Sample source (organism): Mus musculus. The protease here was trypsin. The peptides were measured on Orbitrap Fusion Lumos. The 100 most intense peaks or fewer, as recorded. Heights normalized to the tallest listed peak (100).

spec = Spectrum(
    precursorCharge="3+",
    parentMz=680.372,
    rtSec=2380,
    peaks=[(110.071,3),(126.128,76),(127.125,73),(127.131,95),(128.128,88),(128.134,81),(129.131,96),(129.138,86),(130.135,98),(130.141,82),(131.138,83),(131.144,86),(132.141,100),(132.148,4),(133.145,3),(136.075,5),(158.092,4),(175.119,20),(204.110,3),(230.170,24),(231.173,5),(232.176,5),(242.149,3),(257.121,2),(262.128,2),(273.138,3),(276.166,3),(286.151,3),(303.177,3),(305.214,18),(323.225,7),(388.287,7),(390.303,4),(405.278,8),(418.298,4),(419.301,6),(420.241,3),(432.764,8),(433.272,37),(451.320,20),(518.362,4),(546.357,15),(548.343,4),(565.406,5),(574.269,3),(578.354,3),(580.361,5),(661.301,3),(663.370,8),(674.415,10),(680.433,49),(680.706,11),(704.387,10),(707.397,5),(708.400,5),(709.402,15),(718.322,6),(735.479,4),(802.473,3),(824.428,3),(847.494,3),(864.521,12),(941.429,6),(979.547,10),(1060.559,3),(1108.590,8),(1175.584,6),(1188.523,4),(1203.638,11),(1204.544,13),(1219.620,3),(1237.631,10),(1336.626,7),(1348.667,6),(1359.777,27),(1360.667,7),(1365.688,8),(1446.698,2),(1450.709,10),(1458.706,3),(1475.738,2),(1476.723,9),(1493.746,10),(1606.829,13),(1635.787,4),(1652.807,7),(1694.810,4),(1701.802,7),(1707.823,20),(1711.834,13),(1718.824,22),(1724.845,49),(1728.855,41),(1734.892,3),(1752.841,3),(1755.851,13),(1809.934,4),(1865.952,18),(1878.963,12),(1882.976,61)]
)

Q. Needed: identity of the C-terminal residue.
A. Arginine, symbol R.

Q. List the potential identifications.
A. [+304.2071]-QIQQEEDEK[+304.2071]QR - 0.99

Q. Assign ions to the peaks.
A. 175.119 -> y1 | 303.177 -> y2 | 735.479 -> y3 | 864.521 -> y4 | 432.764 -> y4^2 | 979.547 -> y5 | 1108.590 -> y6 | 1237.631 -> y7 | 1365.688 -> y8 | 1493.746 -> y9 | 1606.829 -> y10 | 433.272 -> b1 | 546.357 -> b2 | 674.415 -> b3 | 802.473 -> b4 | 1060.559 -> b6 | 1175.584 -> b7 | 158.092 -> y1-NH3 | 286.151 -> y2-NH3 | 847.494 -> y4-NH3 | 1219.620 -> y7-H2O | 1348.667 -> y8-NH3 | 1475.738 -> y9-H2O | 1476.723 -> y9-NH3 | 405.278 -> a1 | 518.362 -> a2 | 305.214 -> cleaved tag | 126.128 -> reporter ion | 127.125 -> reporter ion | 127.131 -> reporter ion | 128.128 -> reporter ion | 128.134 -> reporter ion | 129.131 -> reporter ion | 129.138 -> reporter ion | 130.135 -> reporter ion | 130.141 -> reporter ion | 131.138 -> reporter ion | 131.144 -> reporter ion | 132.141 -> reporter ion | 132.148 -> reporter ion | 133.145 -> reporter ion

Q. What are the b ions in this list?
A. b1, b2, b3, b4, b6 and b7.

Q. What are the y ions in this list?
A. y1, y2, y3, y4, y5, y6, y7, y8, y9 and y10.

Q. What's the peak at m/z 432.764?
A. It is y4^2 at m/z 432.764: the last 4 residues (EKQR), charge 2+.